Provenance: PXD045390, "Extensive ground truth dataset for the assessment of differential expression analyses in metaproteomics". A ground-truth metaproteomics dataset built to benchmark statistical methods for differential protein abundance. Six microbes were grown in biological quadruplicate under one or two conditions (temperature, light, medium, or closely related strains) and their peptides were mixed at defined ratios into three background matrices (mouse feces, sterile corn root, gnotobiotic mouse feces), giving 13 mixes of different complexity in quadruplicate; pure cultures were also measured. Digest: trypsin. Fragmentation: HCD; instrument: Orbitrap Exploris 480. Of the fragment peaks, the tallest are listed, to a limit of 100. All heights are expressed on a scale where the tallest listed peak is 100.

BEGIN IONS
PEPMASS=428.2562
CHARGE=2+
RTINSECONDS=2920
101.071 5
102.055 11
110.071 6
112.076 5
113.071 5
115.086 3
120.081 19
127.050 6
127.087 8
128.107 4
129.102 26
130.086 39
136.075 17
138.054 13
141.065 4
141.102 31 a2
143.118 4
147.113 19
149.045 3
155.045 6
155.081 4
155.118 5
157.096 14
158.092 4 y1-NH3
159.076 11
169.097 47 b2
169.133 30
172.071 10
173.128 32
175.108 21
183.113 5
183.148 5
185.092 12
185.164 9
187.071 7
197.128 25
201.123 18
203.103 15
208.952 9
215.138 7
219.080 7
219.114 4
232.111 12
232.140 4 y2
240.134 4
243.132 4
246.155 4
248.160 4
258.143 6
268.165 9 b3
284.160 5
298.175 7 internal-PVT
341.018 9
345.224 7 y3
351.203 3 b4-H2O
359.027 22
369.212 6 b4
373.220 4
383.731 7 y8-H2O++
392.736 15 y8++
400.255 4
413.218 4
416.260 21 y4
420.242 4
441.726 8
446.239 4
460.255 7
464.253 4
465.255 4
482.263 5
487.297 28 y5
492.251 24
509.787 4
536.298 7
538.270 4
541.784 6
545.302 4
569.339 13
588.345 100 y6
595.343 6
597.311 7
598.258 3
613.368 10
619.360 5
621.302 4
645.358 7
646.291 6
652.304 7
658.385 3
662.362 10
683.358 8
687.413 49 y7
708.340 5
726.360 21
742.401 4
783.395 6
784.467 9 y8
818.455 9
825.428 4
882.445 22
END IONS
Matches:
1) APVTAAIGR (confidence 99%)
Mods: none; Elemental formula: C37H66N12O11; Monoisotopic mass: 854.4974 Da; Error: +0.5 ppm; Backbone bonds with an ion: 7 of 8; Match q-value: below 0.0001; Neutral mass: 854.498 Da